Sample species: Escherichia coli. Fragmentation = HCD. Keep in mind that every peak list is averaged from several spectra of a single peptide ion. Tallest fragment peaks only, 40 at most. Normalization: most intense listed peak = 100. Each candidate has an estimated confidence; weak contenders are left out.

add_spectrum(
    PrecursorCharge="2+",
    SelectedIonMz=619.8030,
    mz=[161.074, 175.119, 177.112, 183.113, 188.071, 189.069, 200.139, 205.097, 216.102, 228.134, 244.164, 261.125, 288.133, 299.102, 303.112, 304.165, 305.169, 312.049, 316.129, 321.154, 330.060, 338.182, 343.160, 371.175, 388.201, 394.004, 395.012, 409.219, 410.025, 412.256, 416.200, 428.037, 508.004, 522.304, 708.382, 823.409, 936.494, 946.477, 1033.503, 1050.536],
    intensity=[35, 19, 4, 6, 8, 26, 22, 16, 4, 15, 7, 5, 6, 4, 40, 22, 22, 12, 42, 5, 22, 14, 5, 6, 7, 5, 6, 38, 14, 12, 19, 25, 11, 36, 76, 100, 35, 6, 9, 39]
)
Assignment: GMNLDWLAYR
Match probability: 99%
Chemical formula: C56H83N15O15S
Assignments: a2 at 161.07; y1 at 175.12; b2 at 189.07; internal NL-CO at 200.14; internal NL at 228.13; b3 at 303.11; y2-NH3 at 321.15; y2 at 338.18; internal NLD at 343.16; a4 at 388.20; y3 at 409.22; b4 at 416.20; y4 at 522.30; y5 at 708.38; y6 at 823.41; y7 at 936.49; y8-NH3 at 1033.50; y8 at 1050.54